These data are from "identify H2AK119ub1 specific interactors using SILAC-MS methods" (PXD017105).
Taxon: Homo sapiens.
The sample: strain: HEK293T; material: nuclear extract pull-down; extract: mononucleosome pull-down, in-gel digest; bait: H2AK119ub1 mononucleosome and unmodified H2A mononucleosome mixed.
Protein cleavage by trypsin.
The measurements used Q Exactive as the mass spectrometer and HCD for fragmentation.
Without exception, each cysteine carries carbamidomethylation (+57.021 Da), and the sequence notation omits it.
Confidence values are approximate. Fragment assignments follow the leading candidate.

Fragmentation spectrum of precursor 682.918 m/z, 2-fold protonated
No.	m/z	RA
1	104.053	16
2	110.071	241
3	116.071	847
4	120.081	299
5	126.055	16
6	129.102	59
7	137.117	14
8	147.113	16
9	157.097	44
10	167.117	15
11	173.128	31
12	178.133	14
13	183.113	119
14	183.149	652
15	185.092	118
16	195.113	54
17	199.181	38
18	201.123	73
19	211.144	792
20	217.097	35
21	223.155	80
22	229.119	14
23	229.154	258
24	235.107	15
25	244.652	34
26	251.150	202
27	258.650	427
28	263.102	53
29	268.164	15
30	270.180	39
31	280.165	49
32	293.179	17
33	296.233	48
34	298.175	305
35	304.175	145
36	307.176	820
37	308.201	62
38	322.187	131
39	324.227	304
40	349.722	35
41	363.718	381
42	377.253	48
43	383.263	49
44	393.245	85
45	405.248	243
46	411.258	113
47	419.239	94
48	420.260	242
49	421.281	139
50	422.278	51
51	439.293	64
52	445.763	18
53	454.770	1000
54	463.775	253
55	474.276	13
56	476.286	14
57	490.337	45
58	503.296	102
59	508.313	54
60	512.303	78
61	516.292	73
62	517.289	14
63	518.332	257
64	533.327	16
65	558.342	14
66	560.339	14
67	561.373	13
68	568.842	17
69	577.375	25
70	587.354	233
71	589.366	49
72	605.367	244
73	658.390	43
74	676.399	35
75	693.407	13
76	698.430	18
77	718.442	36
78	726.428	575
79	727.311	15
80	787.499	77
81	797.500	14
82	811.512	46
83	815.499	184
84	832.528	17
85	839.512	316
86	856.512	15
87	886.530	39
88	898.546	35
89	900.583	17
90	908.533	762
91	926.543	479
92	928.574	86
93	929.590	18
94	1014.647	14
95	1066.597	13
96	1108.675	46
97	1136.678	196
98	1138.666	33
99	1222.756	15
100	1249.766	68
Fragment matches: 116.07 = y1, 229.15 = y2, 439.29 = y4, 251.15 = b2, 322.19 = b3, 419.24 = b4, 516.29 = b5, 307.18 = b6(2+), 726.43 = b7, 363.72 = b7(2+), 839.51 = b8, 420.26 = b8(2+), 926.54 = b9, 463.78 = b9(2+), 512.30 = b10(2+), 1136.68 = b11, 568.84 = b11(2+), 1249.77 = b12, 211.14 = y2-18, 324.23 = y3-18, 421.28 = y4-18, 508.31 = y5-18, 304.18 = b3-18, 411.26 = b8-18(2+), 908.53 = b9-18, 454.77 = b9-18(2+), 503.30 = b10-18(2+), 223.16 = a2, 698.43 = a7, 811.51 = a8, 898.55 = a9, 157.10 = internal-SP-28, 167.12 = internal-PP-28, 173.13 = internal-LS-28, 183.11 = internal-LS-18, 185.09 = internal-SP, 195.11 = internal-PP, 201.12 = internal-LS, 280.17 = internal-LSP-18, 298.18 = internal-LSP, 405.25 = internal-PPPL, 518.33 = internal-PPPLL, 605.37 = internal-PPPLLS, 110.07 = immonium H
Possible sequences: {"HLAPPPLLSPLLP": 0.99}
Mods: none
Formula: C67H109N15O15
Calculated monoisotopic mass: 1363.8228 Da
Intensity explained: 76%
Protein: Mediator of DNA damage checkpoint protein 1 (MDC1, Q14676)
Precursor neutral mass: 1363.821 Da
Order taken from the database: H1-L2